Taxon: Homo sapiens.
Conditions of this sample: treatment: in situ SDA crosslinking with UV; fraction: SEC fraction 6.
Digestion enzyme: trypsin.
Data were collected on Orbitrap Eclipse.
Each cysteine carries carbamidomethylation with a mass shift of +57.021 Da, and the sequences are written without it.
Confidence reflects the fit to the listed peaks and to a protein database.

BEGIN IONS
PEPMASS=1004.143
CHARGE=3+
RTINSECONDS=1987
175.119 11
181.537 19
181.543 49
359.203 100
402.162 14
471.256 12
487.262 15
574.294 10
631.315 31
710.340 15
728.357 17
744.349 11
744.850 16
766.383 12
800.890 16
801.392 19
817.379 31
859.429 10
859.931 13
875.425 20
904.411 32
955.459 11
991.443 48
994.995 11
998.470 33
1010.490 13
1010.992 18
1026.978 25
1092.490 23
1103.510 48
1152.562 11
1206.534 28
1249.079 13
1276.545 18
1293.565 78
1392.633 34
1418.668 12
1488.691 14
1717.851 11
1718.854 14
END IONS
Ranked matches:
#1 LSAAQEQFGGNPFASLVSNTSSGEGSQPSR [very high, 99%]
Modifications: none; Elemental formula: C126H196N38O48; Calculated monoisotopic mass: 3009.4064 Da; Intensity explained: 73%; Protein's organism: Homo sapiens; Neutral mass: 3009.407 Da
Peak annotations:
359.203  y3
1293.565  y13
1103.510  b11
991.443  y10
1392.633  y14
998.470  prec-NH3^3
904.411  y9
631.315  y6
817.379  y8
1206.534  y12
1092.490  y11
875.425  b8
1276.545  y13-NH3
728.357  b7
744.850  y15-NH3^2
710.340  b7-H2O
487.262  y4
402.162  int EGSQ
1718.854  b17 13C
1418.668  b14
471.256  b5
1717.851  b17
744.349  y15-H2O^2
175.119  y1
574.294  y5